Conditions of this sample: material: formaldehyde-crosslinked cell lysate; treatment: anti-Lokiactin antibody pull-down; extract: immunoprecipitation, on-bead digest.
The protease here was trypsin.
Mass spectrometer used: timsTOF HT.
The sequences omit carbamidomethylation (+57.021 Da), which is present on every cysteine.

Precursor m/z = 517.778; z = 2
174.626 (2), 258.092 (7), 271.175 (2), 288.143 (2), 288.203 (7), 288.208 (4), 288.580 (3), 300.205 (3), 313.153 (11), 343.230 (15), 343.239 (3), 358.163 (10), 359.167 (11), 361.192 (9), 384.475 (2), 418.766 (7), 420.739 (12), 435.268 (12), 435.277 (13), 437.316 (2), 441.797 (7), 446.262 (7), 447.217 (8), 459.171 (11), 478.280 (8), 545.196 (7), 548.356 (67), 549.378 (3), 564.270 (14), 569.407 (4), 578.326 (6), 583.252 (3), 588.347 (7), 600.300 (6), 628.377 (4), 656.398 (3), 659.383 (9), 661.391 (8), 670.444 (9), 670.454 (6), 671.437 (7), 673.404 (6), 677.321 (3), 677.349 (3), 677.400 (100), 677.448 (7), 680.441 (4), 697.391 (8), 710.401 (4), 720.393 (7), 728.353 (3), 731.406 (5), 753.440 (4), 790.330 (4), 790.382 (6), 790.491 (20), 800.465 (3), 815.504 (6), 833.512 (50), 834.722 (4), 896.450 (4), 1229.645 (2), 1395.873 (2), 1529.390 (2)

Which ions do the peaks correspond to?
- 288.203: y2 +LR
- 435.268: y3 +F
- 548.356: y4 +L
- 677.400: y5 +E
- 790.491: y6 +I
- 358.163: b3 +EDI
- 271.175: y2-NH3
- 659.383: y5-H2O

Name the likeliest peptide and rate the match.
EDIELFLR, probability 0.99

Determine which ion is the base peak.
The identity of the m/z 677.400 peak is y5: the last 5 residues (ELFLR), charge 1+.

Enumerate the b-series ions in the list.
b3.